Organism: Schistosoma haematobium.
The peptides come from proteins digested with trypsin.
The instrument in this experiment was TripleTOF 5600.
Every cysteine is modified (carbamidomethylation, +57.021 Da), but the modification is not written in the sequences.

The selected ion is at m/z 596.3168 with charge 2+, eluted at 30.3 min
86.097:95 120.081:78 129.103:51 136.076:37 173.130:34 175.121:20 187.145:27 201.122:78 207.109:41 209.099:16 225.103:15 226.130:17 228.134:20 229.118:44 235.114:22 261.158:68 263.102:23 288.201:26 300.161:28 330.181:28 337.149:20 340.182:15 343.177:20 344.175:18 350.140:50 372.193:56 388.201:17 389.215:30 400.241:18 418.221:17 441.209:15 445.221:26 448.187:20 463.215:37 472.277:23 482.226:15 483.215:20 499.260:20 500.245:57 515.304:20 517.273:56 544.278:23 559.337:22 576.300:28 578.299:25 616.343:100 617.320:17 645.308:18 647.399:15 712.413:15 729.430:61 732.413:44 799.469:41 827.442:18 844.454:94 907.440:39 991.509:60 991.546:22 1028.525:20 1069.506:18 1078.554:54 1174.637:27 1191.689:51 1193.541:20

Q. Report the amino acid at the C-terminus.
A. Lysine (K).

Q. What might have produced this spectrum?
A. LSFDLVQQNK (0.99)

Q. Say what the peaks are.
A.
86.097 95 imm(L/I)
120.081 78 imm(F)
129.103 51 y1-H2O
136.076 37 n/a
173.130 34 a2
175.121 20 n/a
187.145 27 n/a
201.122 78 b2
207.109 41 n/a
209.099 16 n/a
225.103 15 n/a
226.130 17 n/a
228.134 20 internal VQ
229.118 44 internal DL
235.114 22 n/a
261.158 68 y2
263.102 23 internal FD
288.201 26 n/a
300.161 28 y5-NH3++
330.181 28 b3-H2O
337.149 20 n/a
340.182 15 n/a
343.177 20 n/a
344.175 18 n/a
350.140 50 n/a
372.193 56 y3-NH3
388.201 17 n/a
389.215 30 y3
400.241 18 n/a
418.221 17 n/a
441.209 15 n/a
445.221 26 n/a
448.187 20 n/a
463.215 37 b4
472.277 23 n/a
482.226 15 n/a
483.215 20 n/a
499.260 20 y4-H2O
500.245 57 y4-NH3
515.304 20 n/a
517.273 56 y4
544.278 23 n/a
559.337 22 n/a
576.300 28 b5
578.299 25 n/a
616.343 100 y5
617.320 17 n/a
645.308 18 n/a
647.399 15 n/a
712.413 15 y6-NH3
729.430 61 y6
732.413 44 n/a
799.469 41 n/a
827.442 18 n/a
844.454 94 y7
907.440 39 n/a
991.509 60 y8
991.546 22 n/a
1028.525 20 n/a
1069.506 18 n/a
1078.554 54 y9
1174.637 27 n/a
1191.689 51 n/a
1193.541 20 n/a

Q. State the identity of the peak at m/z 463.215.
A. The peak at m/z 463.215 comes from b4, that is, the first 4 residues (LSFD), charge 1+.

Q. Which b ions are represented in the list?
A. b2, b4 and b5.

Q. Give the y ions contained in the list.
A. y2, y3, y4, y5, y6, y7, y8 and y9.